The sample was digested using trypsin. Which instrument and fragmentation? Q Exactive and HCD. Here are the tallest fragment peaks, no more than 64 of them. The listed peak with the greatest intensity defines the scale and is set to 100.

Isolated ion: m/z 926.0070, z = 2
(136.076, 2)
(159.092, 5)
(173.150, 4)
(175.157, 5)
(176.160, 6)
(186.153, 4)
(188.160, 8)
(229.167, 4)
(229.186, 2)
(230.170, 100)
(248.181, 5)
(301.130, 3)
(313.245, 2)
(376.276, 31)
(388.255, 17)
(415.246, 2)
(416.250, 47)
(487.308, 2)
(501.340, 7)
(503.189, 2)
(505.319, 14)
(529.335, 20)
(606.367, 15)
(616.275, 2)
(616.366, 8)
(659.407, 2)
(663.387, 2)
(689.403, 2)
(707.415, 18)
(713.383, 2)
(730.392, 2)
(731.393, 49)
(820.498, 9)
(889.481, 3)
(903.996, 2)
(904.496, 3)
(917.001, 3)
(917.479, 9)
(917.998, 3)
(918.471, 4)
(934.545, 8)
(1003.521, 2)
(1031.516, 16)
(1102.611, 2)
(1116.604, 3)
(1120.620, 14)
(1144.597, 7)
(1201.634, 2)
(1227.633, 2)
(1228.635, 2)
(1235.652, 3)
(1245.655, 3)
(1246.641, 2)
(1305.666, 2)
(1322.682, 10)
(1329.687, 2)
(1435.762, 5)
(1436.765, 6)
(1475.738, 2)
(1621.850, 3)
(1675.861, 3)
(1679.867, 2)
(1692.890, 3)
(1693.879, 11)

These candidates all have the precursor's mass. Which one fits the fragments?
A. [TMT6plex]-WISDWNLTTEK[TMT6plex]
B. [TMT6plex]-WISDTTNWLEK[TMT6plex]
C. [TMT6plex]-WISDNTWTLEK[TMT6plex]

Answer: A

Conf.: 0.99
Fragment matches: whole tag (230.170) | b4 (731.393) | b1 (416.250) | y1 (376.276) | b2 (529.335) | y4 (707.415) | a1 (388.255) | b6 (1031.516) | y3 (606.367) | y7 (1120.620) | y2 (505.319) | y9 (1322.682) | b5 (917.479) | y5 (820.498) | y6 (934.545) | b3 (616.366) | b7 (1144.597) | a2 (501.340) | y10 isotope (1436.765) | y10 (1435.762) | immonium W (159.092) | y8 (1235.652) | b8 (1245.655) | prec-H2O++ (917.001) | a7 (1116.604) | int WN (301.130) | a5 (889.481) | a6 (1003.521) | b4-H2O (713.383) | b8-H2O isotope (1228.635) | y9-NH3 (1305.666) | y2-H2O (487.308) | y4-H2O (689.403) | y7-H2O (1102.611) | b10 (1475.738) | b8-H2O (1227.633) | int SDWN (503.189)